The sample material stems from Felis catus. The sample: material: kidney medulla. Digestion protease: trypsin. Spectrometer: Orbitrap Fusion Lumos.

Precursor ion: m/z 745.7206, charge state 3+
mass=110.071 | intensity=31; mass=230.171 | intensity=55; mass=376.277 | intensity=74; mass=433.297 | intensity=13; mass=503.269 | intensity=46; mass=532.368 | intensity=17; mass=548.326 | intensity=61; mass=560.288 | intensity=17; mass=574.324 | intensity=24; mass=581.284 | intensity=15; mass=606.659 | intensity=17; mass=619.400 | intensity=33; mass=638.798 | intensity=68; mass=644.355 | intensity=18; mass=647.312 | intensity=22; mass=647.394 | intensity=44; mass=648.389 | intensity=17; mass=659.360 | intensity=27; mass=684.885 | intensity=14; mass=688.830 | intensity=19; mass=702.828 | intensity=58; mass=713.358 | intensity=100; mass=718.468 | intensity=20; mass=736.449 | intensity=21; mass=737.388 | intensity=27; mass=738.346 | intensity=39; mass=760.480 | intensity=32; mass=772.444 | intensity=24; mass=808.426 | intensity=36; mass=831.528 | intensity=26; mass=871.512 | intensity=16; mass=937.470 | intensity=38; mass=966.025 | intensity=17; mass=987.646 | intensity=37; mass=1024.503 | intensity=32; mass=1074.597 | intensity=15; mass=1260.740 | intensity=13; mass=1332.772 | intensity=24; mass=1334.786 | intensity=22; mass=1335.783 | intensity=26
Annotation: 376.277: y1, 638.798: b9^2+, 548.326: y3, 702.828: b10^2+, 230.171: tag ion, 647.394: y4, 738.346: b11^2+, 937.470: b6, 808.426: b5, 1024.503: b7, 760.480: y5, 110.071: Imm-H, 737.388: b4, 574.324: b3, 1074.597: y8, 581.284: b8^2+
Sequences that fit:
1. (tmt)-C(cam)IAYAESHDQALVGDK(tmt) (almost certain)
Modified residues: a TMT 6/10/11-plex tag on the N-terminus, carbamidomethylation on C1 and a TMT 6/10/11-plex tag on K16 | Elemental formula: C91[13C]8H157N23[15N]2O31S | Calculated mass: 2234.1407 Da | Error: -0.3 ppm | Explained intensity: 52% | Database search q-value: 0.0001 | Neutral mass: 2234.140 Da